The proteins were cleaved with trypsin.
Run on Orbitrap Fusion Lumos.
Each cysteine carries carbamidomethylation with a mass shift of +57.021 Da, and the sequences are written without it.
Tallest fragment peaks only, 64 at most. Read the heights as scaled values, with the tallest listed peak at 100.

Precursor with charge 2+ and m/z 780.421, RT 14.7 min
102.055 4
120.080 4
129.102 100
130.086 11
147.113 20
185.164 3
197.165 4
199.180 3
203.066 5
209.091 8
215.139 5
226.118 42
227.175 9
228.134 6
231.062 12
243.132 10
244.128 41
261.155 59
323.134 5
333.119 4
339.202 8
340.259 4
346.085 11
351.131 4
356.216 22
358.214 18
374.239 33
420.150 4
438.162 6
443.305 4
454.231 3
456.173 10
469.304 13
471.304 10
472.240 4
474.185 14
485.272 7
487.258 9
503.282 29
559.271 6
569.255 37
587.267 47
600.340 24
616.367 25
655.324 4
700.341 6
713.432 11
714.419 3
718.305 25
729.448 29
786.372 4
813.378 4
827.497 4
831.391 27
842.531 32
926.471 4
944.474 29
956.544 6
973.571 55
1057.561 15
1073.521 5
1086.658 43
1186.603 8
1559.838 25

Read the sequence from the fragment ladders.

The uncharged mass of the precursor at m/z 780.421 (2+) is 1558.827 Da.

From a start of water plus a proton (19.018), the y ions read from the C-terminal end:
y1 147.113: +128.095 = K
y2 261.155: +114.042 = N
y3 374.239: +113.084 = L/I
y4 503.282: +129.043 = E
y5 616.367: +113.085 = L/I
y6 729.448: +113.081 = L/I
y7 842.531: +113.083 = L/I
y8 973.571: +131.040 = M
y9 1086.658: +113.087 = L/I
Gap from the last y ion to MH+: 473.18 = a gap, not read here

b series from the N-terminal end, starting value H+ (1.007):
b2 231.062: +230.055 = tentatively D + D
b3 346.085: +115.023 = D
b4 474.185: +128.100 = K
b5 587.267: +113.082 = L/I
b6 718.305: +131.038 = M
b7 831.391: +113.086 = L/I
b8 944.474: +113.083 = L/I
b9 1057.561: +113.087 = L/I
b10 1186.603: +129.042 = E
The whole peptide (MH+ - H2O) lies 355.22 above the last b ion, matching a gap, not read here

These singly charged ions give only part of the sequence: [230.055 Da]DKLMLLLELNK. L stands for leucine or isoleucine, which have the same mass.

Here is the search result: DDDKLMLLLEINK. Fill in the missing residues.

230.055: DD, 230.054 by calculation
Peptide mass: 1558.828 Da (calculated).

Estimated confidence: 0.99
Assigned peaks: y1-H2O = 129.102; y2 = 261.155; y8 = 973.571; b5 = 587.267; y9 = 1086.658; y2-NH3 = 244.128; b5-H2O = 569.255; y3 = 374.239; y7 = 842.531; y4 = 503.282; b8 = 944.474; y6 = 729.448; b7 = 831.391; y5 = 616.367; parent = 1559.838; b6 = 718.305; internal LLE = 356.216; y1 = 147.113; internal LML = 358.214; b9 = 1057.561; b4 = 474.185; internal LLLE = 469.304; b2 = 231.062; b3 = 346.085; y1-NH3 = 130.086; internal LE = 243.132; b4-H2O = 456.173; internal LL = 227.175; b10 = 1186.603; y4-H2O = 485.272; y8-NH3 = 956.544; a5 = 559.271; internal IN = 228.134; internal LE-CO = 215.139; a2 = 203.066; b8-H2O = 926.471; b7-H2O = 813.378; imm. E = 102.055; internal DDKL = 472.240; internal LLL = 340.259; internal LL-CO = 199.180